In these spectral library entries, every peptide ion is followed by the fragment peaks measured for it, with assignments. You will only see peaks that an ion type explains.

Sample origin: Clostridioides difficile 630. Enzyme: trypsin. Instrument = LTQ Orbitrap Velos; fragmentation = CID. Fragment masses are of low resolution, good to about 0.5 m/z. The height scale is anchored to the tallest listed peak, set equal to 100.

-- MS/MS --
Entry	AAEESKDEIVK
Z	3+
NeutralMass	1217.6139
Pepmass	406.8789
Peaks
- 143.04[6%] = b2
- 147.05[3%] = y1
- 474.13[6%] = y8²⁺
- 529.96[24%] = y9-H2O²⁺
- 538.96[100%] = y9²⁺
- 574.47[36%] = y10²⁺
- 603.31[2%] = y5
Match probability: 0.99

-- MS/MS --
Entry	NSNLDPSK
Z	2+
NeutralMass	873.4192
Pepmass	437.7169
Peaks
- 174.12[2%] = a2
- 202.00[8%] = b2
- 316.08[3%] = b3
- 331.22[19%] = y3
- 380.83[6%] = y7²⁺
- 412.26[3%] = b4-NH3
- 428.92[100%] = p-H2O²⁺
- 446.30[9%] = y4
- 527.24[3%] = b5-NH3
- 544.24[11%] = b5
- 545.22[2%] = b5 iso1
- 559.33[10%] = y5
- 560.44[1%] = y5 iso1
- 673.40[22%] = y6
- 674.39[4%] = y6 iso1
- 760.45[4%] = y7
Match probability: 0.99

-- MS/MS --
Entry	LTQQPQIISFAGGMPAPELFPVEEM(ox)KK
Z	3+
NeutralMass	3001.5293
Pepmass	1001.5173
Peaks
- 471.35[3%] = b4
- 682.10[6%] = y11²⁺
- 766.12[9%] = y13²⁺
- 876.46[7%] = y7
- 877.47[2%] = y7 iso1
- 887.76[3%] = y24³⁺
- 888.78[4%] = y16²⁺
- 922.67[2%] = b8
- 924.33[17%] = y17²⁺
- 930.48[5%] = y25³⁺
- 1023.56[3%] = y8
- 1024.73[1%] = y8 iso1
- 1041.30[13%] = y19²⁺
- 1097.85[9%] = y20²⁺
- 1154.49[3%] = y21²⁺
- 1267.01[100%] = y23²⁺
- 1267.73[34%] = b12-NH3
- 1331.06[17%] = y24²⁺
- 1362.80[2%] = y11
- 1363.91[2%] = y11 iso1
- 1395.07[6%] = y25²⁺
- 1454.90[2%] = b14-H2O
- 1472.84[3%] = b14
- 1473.91[3%] = b14 iso1
- 1530.87[4%] = y13
- 1531.86[2%] = y13 iso1
Match probability: 0.99

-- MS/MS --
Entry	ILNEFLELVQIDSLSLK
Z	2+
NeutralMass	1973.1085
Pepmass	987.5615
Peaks
- 347.20[7%] = y3
- 460.42[5%] = y4
- 547.33[12%] = y5
- 617.47[7%] = b5
- 662.46[29%] = y6
- 663.38[7%] = y6 iso1
- 713.48[6%] = b6-NH3
- 730.46[9%] = b6
- 731.48[5%] = b6 iso1
- 775.49[27%] = y7
- 776.53[4%] = y7 iso1
- 842.45[15%] = b7-NH3
- 843.63[7%] = b7-NH3 iso1
- 859.52[11%] = b7
- 885.61[5%] = y8-H2O
- 886.61[7%] = y8-NH3
- 903.53[100%] = y8
- 904.53[23%] = y8 iso1
- 955.63[23%] = b8-NH3
- 956.64[10%] = b8-NH3 iso1
- 972.65[25%] = b8
- 973.73[9%] = b8 iso1
- 1002.66[61%] = y9
- 1003.65[22%] = y9 iso1
- 1071.71[56%] = b9
- 1072.69[18%] = b9 iso1
- 1115.72[34%] = y10
- 1116.78[18%] = y10 iso1
- 1199.66[10%] = b10
- 1200.79[9%] = b10 iso1
- 1226.80[5%] = y11-H2O
- 1244.82[43%] = y11
- 1245.80[16%] = y11 iso1
- 1312.83[33%] = b11
- 1313.80[12%] = b11 iso1
- 1358.00[22%] = y12
- 1358.97[10%] = y12 iso1
- 1427.82[13%] = b12
- 1428.88[9%] = b12 iso1
- 1504.99[9%] = y13
- 1610.00[18%] = b14-H2O
- 1611.04[13%] = b14-H2O iso1
- 1627.94[24%] = b14
- 1629.04[14%] = b14 iso1
Match probability: 0.99